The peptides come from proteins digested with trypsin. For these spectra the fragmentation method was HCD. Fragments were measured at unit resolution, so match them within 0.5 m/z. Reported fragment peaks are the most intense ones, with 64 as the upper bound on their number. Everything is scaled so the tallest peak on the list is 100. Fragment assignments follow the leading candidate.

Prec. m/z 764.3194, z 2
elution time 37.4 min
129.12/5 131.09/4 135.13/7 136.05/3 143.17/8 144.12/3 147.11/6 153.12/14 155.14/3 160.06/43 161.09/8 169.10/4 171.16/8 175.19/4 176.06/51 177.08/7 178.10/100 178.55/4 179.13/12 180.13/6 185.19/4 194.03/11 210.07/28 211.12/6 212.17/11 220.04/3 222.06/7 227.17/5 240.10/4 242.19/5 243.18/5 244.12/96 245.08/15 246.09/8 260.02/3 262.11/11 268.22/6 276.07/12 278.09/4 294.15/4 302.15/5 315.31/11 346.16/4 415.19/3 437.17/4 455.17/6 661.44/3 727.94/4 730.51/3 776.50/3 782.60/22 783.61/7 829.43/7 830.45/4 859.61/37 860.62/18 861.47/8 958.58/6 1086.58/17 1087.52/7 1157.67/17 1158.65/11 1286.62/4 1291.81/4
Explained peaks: 175.19 y1, 346.16 y3, 829.43 y6, 958.58 y7, 1086.58 y9, 1157.67 y10, 1286.62 y11, 129.12 b2, 242.19 b3, 859.61 b9, 830.45 y6 13C, 860.62 b9 13C, 1087.52 y9 13C, 1158.65 y10 13C
Sequence: AGLEAGAEC(cam)YC(cam)GNR - highly likely
Modified residues: carbamidomethylation on C9 and carbamidomethylation on C11; Elemental formula: C60H94N20O23S2; Explained intensity: 19%; Cleavages seen: 9 of 13; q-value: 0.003; Precursor neutral mass: 1526.624 Da; Termini: one end was not made by the enzyme; Order not shown by the fragments: A1-G2, G6-A7, Y10-C11, G12-N13